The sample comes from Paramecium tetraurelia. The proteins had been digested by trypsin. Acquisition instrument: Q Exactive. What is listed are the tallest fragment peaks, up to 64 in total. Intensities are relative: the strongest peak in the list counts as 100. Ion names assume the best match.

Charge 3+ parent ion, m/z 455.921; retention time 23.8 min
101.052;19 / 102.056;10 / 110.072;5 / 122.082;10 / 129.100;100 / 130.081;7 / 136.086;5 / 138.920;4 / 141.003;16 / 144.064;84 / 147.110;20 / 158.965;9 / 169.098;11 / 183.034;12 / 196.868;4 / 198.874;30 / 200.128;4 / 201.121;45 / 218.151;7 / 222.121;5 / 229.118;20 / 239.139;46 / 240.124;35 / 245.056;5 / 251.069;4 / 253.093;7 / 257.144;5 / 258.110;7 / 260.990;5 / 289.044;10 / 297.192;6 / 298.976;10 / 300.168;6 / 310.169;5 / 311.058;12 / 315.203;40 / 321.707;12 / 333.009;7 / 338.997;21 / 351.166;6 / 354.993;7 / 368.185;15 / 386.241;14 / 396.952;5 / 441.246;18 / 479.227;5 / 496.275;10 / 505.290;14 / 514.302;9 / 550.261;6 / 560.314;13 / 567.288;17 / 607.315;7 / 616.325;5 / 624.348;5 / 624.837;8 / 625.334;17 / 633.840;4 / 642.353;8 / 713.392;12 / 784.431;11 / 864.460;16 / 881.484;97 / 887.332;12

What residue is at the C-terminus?
Lysine (K)

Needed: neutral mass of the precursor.
The value is 1364.741 Da, the product of (m/z − 1.00728) and 3.

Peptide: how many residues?
Peptide length = 13 residues.

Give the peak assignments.
  218.15 y2
  315.20 y3
  386.24 y4
  514.30 y5
  642.35 y6
  713.39 y7
  784.43 y8
  881.48 y9
  441.25 y9²⁺
  505.29 y10²⁺
  633.84 y12²⁺
  229.12 b2
  297.19 y3-H2O
  625.33 y6-NH3
  864.46 y9-NH3
  624.84 y12-H2O²⁺
  201.12 a2
  567.29 int PAAQQA
  102.06 immonium E

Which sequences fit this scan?
VEQKPAAQQAPAK
Confidence in the match: secure

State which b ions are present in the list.
b2.